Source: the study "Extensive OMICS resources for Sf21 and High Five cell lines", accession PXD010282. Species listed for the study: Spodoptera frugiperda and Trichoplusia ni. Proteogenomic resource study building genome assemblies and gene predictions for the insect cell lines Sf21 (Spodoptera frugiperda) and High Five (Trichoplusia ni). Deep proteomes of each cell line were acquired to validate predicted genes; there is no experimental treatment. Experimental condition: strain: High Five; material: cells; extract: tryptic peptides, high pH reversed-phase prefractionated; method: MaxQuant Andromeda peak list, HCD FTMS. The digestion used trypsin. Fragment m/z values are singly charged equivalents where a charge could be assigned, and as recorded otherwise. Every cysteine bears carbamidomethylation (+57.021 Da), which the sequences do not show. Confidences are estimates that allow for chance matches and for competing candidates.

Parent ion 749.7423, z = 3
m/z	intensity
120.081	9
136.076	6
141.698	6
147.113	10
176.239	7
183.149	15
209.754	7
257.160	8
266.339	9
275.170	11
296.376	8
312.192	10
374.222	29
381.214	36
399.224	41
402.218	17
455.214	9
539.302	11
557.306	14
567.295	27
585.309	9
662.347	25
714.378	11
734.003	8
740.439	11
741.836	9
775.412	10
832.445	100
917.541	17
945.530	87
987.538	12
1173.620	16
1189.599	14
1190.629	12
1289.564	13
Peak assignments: y1 147.113 | y2 275.170 | y8 987.538 | y10 1189.599 | b5 662.347 | b6 775.412 | b7 832.445 | b8 945.530 | b10 1173.620 | y2-H2O 257.160 | y6-NH3 740.439 | internal-GLLD 399.224 | imm(F) 120.081
Hits:
* RPFNFIGLLDSTEQQIIQK (high)
Mods: none; Precursor mass error: -0.4 ppm; Intensity explained: 55%; Bonds covered: 9 of 18; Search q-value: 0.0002; Protein: Transmembrane protein 62-like (LOC113506920, A0A7E5WZC4); Taxon: Trichoplusia ni; Observed mass: 2246.205 Da